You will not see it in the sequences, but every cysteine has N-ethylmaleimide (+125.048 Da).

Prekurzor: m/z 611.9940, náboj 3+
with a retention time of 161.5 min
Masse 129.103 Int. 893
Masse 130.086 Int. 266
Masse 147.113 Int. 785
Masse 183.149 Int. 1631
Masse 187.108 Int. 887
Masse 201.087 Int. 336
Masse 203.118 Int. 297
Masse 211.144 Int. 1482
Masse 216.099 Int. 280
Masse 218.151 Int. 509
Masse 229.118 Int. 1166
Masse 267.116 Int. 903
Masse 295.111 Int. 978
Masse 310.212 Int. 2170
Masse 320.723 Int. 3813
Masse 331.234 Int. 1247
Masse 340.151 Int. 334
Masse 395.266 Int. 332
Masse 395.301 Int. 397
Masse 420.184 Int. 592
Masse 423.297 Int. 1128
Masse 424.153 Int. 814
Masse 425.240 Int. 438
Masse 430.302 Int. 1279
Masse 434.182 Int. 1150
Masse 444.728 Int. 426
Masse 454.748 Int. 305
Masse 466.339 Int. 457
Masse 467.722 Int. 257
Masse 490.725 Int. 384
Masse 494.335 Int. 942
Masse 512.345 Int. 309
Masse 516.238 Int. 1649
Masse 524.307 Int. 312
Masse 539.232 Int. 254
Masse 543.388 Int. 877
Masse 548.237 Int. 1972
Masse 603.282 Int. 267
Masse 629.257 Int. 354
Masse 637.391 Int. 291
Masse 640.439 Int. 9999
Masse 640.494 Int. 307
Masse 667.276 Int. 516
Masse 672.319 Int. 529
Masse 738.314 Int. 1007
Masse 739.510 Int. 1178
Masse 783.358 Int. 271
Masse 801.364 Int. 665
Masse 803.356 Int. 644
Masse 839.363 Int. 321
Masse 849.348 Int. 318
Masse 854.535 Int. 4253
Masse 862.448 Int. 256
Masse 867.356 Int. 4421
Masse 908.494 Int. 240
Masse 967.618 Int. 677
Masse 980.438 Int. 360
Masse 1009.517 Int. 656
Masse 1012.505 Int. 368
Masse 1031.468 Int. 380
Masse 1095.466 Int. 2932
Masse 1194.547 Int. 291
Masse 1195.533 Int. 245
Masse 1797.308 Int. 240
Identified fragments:
- y1 +K, 147.113
- y2 +A, 218.151
- y3 +L, 331.234
- y4 +V, 430.302
- y5 +L, 543.388
- y6 +P, 640.439
- y6^2, 320.723
- y7 +V, 739.510
- y8 +D, 854.535
- y9 +I, 967.618
- b2 +M(ox)F, 295.111
- b3 +E, 424.153
- b5 +KD, 667.276
- b6 +A, 738.314
- b7 +E, 867.356
- b7^2, 434.182
- b8 +I, 980.438
- b8^2, 490.725
- b9 +D, 1095.466
- b9^2, 548.237
- y1-18, 129.103
- y1-17, 130.086
- b5-64, 603.282
- b7-64, 803.356
- b7-18, 849.348
- b9-64, 1031.468
- b9-18^2, 539.232
- a2, 267.116
- a7, 839.363
- int PL-28, 183.149
- int AE, 201.087
- int PL, 211.144
- int ID, 229.118
- int VPL, 310.212
- int PLVL, 423.297
- int IDVP, 425.240
- int PLVLA, 494.335
Best candidate: M(ox)FEKDAEIDVPLVLAK (0.99)
Molecular formula: C83H136N18O26S; Bonds covered: 13 of 15; Precursor neutral mass: 1832.960 Da; Order not fixed by the main ion series: M1-F2, K4-D5

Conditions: Biological source: Drosophila melanogaster. Sample conditions: strain: S2R+; material: cells; genotype: control knockdown (lacZ dsRNA). Enzyme used for proteolysis: trypsin. How were the spectra acquired? On Q Exactive Plus, using HCD.